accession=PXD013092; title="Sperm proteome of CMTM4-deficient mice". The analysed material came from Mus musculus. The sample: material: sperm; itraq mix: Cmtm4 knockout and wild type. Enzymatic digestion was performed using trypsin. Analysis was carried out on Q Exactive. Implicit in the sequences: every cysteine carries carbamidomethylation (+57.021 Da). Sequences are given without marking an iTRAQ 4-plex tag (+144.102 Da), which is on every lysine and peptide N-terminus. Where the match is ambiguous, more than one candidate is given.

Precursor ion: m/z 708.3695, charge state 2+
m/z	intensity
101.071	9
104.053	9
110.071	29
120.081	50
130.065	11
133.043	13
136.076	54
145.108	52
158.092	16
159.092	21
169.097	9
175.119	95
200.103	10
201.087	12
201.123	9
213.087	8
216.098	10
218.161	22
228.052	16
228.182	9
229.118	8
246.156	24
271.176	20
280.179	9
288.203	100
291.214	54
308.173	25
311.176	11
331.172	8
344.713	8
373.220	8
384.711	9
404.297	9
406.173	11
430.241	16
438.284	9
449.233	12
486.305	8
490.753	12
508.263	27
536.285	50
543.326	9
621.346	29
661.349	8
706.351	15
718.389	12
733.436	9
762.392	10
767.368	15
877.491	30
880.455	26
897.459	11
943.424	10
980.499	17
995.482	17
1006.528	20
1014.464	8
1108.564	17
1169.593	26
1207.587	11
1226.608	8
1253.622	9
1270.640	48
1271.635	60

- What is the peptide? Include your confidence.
  YLDLSYNDIR (confidence 0.99)

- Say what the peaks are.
  Imm-Y	136.076
whole tag	145.108
y1-NH3	158.092
y1	175.119
y2-NH3	271.176
a1	280.179
y2	288.203
b1	308.173
b3	536.285
b5-H2O	718.389
y6	767.368
y7	880.455
y8	995.482
y9	1108.564